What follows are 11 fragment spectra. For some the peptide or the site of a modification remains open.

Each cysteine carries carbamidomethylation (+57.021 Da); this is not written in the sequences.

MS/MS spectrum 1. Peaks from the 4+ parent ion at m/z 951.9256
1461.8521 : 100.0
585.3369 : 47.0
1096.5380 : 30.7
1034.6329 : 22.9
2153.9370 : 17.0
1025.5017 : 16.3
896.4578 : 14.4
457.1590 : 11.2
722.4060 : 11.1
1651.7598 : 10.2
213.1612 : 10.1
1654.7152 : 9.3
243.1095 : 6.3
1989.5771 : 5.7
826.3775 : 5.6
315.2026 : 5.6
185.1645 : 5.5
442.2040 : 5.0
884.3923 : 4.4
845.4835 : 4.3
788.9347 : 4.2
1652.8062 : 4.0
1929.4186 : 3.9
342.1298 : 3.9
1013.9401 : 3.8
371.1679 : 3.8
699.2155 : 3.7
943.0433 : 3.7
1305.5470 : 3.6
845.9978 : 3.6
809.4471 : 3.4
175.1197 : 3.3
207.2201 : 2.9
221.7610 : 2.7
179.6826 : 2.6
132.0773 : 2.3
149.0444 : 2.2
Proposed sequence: NQQAISHFM[+15.9949]QSHNDIQEEPEDDVAESSHPALER (90%)
PTMs: oxidation on M9; Precursor error: +0.4 ppm; From protein: HBS1-like protein (LOC113492864, A0A7E5VDL7); Organism: Trichoplusia ni
Labelled peaks:
1461.8521 : 100.0 <unassigned>
585.3369 : 47.0 <y(5)>
1096.5380 : 30.7 <y(10)>
1034.6329 : 22.9 <unassigned>
2153.9370 : 17.0 <b(18)>
1025.5017 : 16.3 <y(9)>
896.4578 : 14.4 <y(8)>
457.1590 : 11.2 <int. PEDD>
722.4060 : 11.1 <unassigned>
1651.7598 : 10.2 <y(15)>
213.1612 : 10.1 <unassigned>
1654.7152 : 9.3 <b(14)>
243.1095 : 6.3 <b(2)>
1989.5771 : 5.7 <unassigned>
826.3775 : 5.6 <y(15)^2>
315.2026 : 5.6 <unassigned>
185.1645 : 5.5 <unassigned>
442.2040 : 5.0 <b(4)>
884.3923 : 4.4 <b(15)^2>
845.4835 : 4.3 <unassigned>
788.9347 : 4.2 <unassigned>
1652.8062 : 4.0 <unassigned>
1929.4186 : 3.9 <unassigned>
342.1298 : 3.9 <int. PED>
1013.9401 : 3.8 <unassigned>
371.1679 : 3.8 <b(3)>
699.2155 : 3.7 <unassigned>
943.0433 : 3.7 <unassigned>
1305.5470 : 3.6 <b(22)^2>
845.9978 : 3.6 <unassigned>
809.4471 : 3.4 <unassigned>
175.1197 : 3.3 <y(1)>
207.2201 : 2.9 <unassigned>
221.7610 : 2.7 <unassigned>
179.6826 : 2.6 <unassigned>
132.0773 : 2.3 <unassigned>
149.0444 : 2.2 <unassigned>

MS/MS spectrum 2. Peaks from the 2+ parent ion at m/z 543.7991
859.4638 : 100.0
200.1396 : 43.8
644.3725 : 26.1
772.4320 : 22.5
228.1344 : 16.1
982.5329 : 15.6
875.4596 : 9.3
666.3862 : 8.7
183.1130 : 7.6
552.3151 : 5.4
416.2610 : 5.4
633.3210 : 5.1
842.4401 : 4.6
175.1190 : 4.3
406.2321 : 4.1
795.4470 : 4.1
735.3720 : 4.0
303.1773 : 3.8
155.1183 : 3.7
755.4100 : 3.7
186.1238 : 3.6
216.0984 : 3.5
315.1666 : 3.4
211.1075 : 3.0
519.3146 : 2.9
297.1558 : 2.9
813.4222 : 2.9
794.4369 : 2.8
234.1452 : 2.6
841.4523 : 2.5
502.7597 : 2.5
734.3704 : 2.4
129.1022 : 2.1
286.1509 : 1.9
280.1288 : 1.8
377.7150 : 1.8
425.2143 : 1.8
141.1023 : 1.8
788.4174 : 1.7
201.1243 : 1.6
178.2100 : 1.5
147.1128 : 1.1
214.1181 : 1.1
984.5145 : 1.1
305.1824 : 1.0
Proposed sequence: NLSQVEIQR (95%)
PTMs: none; Precursor error: +0.7 ppm
Labelled peaks:
859.4638 : 100.0 <y(7)>
200.1396 : 43.8 <a(2)>
644.3725 : 26.1 <y(5)>
772.4320 : 22.5 <y(6)>
228.1344 : 16.1 <b(2)>
982.5329 : 15.6 <unassigned>
875.4596 : 9.3 <unassigned>
666.3862 : 8.7 <unassigned>
183.1130 : 7.6 <int. LS-H2O>
552.3151 : 5.4 <unassigned>
416.2610 : 5.4 <y(3)>
633.3210 : 5.1 <unassigned>
842.4401 : 4.6 <y(7)-NH3>
175.1190 : 4.3 <y(1)>
406.2321 : 4.1 <unassigned>
795.4470 : 4.1 <unassigned>
735.3720 : 4.0 <unassigned>
303.1773 : 3.8 <y(2)>
155.1183 : 3.7 <unassigned>
755.4100 : 3.7 <y(6)-NH3>
186.1238 : 3.6 <unassigned>
216.0984 : 3.5 <int. SQ>
315.1666 : 3.4 <b(3)>
211.1075 : 3.0 <b(2)-NH3>
519.3146 : 2.9 <unassigned>
297.1558 : 2.9 <b(3)-H2O>
813.4222 : 2.9 <unassigned>
794.4369 : 2.8 <unassigned>
234.1452 : 2.6 <unassigned>
841.4523 : 2.5 <y(7)-H2O>
502.7597 : 2.5 <unassigned>
734.3704 : 2.4 <unassigned>
129.1022 : 2.1 <unassigned>
286.1509 : 1.9 <y(2)-NH3>
280.1288 : 1.8 <unassigned>
377.7150 : 1.8 <y(6)-H2O^2>
425.2143 : 1.8 <b(4)-H2O>
141.1023 : 1.8 <unassigned>
788.4174 : 1.7 <unassigned>
201.1243 : 1.6 <int. LS>
178.2100 : 1.5 <unassigned>
147.1128 : 1.1 <unassigned>
214.1181 : 1.1 <unassigned>
984.5145 : 1.1 <unassigned>
305.1824 : 1.0 <unassigned>

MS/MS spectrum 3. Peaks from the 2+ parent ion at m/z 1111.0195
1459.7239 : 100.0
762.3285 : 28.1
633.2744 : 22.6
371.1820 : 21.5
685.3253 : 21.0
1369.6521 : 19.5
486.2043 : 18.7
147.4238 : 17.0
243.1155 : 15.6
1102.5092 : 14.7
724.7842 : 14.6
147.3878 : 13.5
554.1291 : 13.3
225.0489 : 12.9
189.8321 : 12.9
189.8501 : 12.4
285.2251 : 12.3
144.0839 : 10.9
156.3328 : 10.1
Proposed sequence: not identified

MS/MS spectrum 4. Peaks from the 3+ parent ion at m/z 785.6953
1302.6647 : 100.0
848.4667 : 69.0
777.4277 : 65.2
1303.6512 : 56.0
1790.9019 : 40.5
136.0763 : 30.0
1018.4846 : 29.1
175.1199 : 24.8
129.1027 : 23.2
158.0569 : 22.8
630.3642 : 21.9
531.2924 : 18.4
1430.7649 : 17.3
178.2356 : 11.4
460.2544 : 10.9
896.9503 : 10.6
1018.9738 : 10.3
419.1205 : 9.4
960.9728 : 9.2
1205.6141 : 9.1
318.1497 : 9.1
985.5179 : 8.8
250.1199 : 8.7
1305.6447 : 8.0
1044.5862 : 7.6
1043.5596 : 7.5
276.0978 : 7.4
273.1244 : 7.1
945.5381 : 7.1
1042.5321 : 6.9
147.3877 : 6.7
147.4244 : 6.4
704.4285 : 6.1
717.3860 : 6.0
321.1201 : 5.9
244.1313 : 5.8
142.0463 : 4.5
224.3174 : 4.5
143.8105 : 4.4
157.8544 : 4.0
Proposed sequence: unidentified

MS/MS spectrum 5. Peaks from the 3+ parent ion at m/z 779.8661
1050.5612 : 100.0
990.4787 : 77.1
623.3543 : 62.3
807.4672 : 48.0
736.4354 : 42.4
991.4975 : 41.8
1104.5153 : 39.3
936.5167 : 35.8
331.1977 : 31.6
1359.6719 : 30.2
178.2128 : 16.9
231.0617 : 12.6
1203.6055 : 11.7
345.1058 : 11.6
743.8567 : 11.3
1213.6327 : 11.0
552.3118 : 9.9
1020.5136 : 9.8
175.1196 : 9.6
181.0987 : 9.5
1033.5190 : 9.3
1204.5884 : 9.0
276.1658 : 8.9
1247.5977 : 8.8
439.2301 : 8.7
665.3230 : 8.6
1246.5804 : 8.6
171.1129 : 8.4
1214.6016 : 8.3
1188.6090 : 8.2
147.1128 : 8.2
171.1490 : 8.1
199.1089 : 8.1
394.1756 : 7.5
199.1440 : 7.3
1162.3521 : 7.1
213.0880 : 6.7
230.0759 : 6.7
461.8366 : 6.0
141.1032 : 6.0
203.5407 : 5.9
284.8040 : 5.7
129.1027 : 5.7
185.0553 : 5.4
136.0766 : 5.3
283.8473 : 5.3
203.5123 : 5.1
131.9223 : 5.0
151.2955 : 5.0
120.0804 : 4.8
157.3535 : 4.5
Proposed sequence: unknown

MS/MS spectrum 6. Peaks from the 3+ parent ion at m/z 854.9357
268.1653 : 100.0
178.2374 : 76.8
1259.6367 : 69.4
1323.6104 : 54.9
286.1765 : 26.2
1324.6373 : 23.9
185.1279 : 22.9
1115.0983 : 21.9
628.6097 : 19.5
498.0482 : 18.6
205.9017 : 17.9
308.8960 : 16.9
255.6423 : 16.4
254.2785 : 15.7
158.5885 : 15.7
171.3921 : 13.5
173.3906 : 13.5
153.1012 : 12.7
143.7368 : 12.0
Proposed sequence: unknown

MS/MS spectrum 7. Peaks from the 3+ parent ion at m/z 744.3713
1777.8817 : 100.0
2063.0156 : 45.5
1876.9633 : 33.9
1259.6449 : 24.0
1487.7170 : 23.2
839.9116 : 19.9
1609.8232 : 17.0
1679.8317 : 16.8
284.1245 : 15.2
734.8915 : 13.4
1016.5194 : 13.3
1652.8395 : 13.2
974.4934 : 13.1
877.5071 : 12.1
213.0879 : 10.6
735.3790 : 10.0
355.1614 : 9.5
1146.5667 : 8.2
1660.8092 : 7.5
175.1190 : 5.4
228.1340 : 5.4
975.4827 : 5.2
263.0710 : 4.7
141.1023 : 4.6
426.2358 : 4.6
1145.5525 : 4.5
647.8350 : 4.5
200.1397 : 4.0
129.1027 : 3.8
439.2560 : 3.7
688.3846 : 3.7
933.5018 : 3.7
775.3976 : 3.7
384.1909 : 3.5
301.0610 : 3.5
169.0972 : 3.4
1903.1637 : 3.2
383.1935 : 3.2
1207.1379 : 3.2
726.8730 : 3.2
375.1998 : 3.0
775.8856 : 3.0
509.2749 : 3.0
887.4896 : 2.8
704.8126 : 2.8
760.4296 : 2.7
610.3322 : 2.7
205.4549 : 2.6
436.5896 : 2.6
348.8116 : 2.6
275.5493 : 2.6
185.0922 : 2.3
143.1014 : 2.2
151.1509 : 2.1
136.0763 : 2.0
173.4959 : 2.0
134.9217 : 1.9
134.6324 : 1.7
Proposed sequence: APDAAFSNISDKNEFTKFTK (35%)
Labelled peaks:
1777.8817 : 100.0 <unassigned>
2063.0156 : 45.5 <y(18)>
1876.9633 : 33.9 <unassigned>
1259.6449 : 24.0 <unassigned>
1487.7170 : 23.2 <unassigned>
839.9116 : 19.9 <unassigned>
1609.8232 : 17.0 <unassigned>
1679.8317 : 16.8 <unassigned>
284.1245 : 15.2 <b(3)>
734.8915 : 13.4 <unassigned>
1016.5194 : 13.3 <unassigned>
1652.8395 : 13.2 <unassigned>
974.4934 : 13.1 <y(17)^2>
877.5071 : 12.1 <unassigned>
213.0879 : 10.6 <unassigned>
735.3790 : 10.0 <unassigned>
355.1614 : 9.5 <b(4)>
1146.5667 : 8.2 <unassigned>
1660.8092 : 7.5 <unassigned>
175.1190 : 5.4 <unassigned>
228.1340 : 5.4 <unassigned>
975.4827 : 5.2 <unassigned>
263.0710 : 4.7 <unassigned>
141.1023 : 4.6 <a(2)>
426.2358 : 4.6 <unassigned>
1145.5525 : 4.5 <unassigned>
647.8350 : 4.5 <unassigned>
200.1397 : 4.0 <unassigned>
129.1027 : 3.8 <y(1)-H2O>
439.2560 : 3.7 <unassigned>
688.3846 : 3.7 <unassigned>
933.5018 : 3.7 <unassigned>
775.3976 : 3.7 <unassigned>
384.1909 : 3.5 <unassigned>
301.0610 : 3.5 <unassigned>
169.0972 : 3.4 <b(2)>
1903.1637 : 3.2 <unassigned>
383.1935 : 3.2 <unassigned>
1207.1379 : 3.2 <unassigned>
726.8730 : 3.2 <unassigned>
375.1998 : 3.0 <unassigned>
775.8856 : 3.0 <unassigned>
509.2749 : 3.0 <unassigned>
887.4896 : 2.8 <unassigned>
704.8126 : 2.8 <unassigned>
760.4296 : 2.7 <unassigned>
610.3322 : 2.7 <unassigned>
205.4549 : 2.6 <unassigned>
436.5896 : 2.6 <unassigned>
348.8116 : 2.6 <unassigned>
275.5493 : 2.6 <unassigned>
185.0922 : 2.3 <unassigned>
143.1014 : 2.2 <unassigned>
151.1509 : 2.1 <unassigned>
136.0763 : 2.0 <unassigned>
173.4959 : 2.0 <unassigned>
134.9217 : 1.9 <unassigned>
134.6324 : 1.7 <unassigned>

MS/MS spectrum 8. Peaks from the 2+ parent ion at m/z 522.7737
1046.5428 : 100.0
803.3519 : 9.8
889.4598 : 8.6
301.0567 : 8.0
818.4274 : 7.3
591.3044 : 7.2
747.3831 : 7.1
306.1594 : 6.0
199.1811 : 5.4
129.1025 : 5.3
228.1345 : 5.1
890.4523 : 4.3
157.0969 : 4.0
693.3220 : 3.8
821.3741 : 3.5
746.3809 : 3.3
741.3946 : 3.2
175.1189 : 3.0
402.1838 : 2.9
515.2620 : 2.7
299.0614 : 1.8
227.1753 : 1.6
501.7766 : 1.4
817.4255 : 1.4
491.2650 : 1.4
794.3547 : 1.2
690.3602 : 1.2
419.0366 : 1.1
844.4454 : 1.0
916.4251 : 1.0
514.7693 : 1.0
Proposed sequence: no peptide assigned

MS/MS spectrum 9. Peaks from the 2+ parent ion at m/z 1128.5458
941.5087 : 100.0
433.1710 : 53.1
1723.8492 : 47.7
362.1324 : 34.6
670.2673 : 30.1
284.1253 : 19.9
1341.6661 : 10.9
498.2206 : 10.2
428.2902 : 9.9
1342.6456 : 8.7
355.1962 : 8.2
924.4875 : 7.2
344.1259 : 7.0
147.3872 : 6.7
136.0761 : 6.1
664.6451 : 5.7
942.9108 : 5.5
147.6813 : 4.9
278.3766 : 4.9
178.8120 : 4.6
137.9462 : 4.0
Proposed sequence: unknown

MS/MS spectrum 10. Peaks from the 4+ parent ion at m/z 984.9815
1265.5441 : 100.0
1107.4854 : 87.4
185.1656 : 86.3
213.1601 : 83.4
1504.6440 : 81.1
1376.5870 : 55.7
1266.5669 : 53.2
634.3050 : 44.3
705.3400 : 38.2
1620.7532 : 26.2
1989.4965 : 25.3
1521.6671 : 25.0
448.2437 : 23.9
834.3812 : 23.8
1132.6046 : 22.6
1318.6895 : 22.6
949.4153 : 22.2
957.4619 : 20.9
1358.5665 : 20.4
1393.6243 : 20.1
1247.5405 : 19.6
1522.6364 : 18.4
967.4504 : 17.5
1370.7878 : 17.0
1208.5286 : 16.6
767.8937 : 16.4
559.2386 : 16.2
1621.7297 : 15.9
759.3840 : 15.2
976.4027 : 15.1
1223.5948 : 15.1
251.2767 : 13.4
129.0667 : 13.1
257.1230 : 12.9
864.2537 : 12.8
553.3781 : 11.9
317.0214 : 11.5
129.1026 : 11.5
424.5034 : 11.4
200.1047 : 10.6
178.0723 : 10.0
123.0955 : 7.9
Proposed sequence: VLVNDIAAHQASVDTLNDAGAQIVQQGTGTDEAGETAEK (90%)
PTMs: none; Precursor error: -0.4 ppm
Labelled peaks:
1265.5441 : 100.0 <y(13)>
1107.4854 : 87.4 <y(11)>
185.1656 : 86.3 <a(2)>
213.1601 : 83.4 <b(2)>
1504.6440 : 81.1 <y(15)-NH3>
1376.5870 : 55.7 <y(14)-NH3>
1266.5669 : 53.2 <unassigned>
634.3050 : 44.3 <y(6)>
705.3400 : 38.2 <y(7)>
1620.7532 : 26.2 <y(16)>
1989.4965 : 25.3 <unassigned>
1521.6671 : 25.0 <y(15)>
448.2437 : 23.9 <y(4)>
834.3812 : 23.8 <y(8)>
1132.6046 : 22.6 <b(11)>
1318.6895 : 22.6 <b(13)>
949.4153 : 22.2 <y(9)>
957.4619 : 20.9 <unassigned>
1358.5665 : 20.4 <unassigned>
1393.6243 : 20.1 <y(14)>
1247.5405 : 19.6 <y(13)-H2O>
1522.6364 : 18.4 <unassigned>
967.4504 : 17.5 <unassigned>
1370.7878 : 17.0 <unassigned>
1208.5286 : 16.6 <y(12)>
767.8937 : 16.4 <b(15)^2>
559.2386 : 16.2 <unassigned>
1621.7297 : 15.9 <unassigned>
759.3840 : 15.2 <b(15)-NH3^2>
976.4027 : 15.1 <unassigned>
1223.5948 : 15.1 <unassigned>
251.2767 : 13.4 <unassigned>
129.0667 : 13.1 <int. AG>
257.1230 : 12.9 <int. QQ>
864.2537 : 12.8 <unassigned>
553.3781 : 11.9 <unassigned>
317.0214 : 11.5 <unassigned>
129.1026 : 11.5 <y(1)-H2O>
424.5034 : 11.4 <unassigned>
200.1047 : 10.6 <int. QA>
178.0723 : 10.0 <unassigned>
123.0955 : 7.9 <unassigned>

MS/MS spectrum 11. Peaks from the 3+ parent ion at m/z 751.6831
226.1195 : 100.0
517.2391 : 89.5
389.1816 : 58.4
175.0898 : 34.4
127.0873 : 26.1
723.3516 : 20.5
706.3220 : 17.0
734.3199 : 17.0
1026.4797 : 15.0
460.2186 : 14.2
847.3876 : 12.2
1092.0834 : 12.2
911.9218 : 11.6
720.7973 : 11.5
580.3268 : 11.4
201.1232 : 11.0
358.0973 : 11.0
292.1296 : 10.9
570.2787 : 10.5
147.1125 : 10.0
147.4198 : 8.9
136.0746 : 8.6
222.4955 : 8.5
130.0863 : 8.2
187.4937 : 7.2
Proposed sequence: no reliable match

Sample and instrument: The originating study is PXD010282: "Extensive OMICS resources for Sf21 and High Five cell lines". Species listed for the study: Spodoptera frugiperda and Trichoplusia ni. Protease for the digest: trypsin. Fragment peaks have been charge-reduced to 1+ wherever their charge could be determined.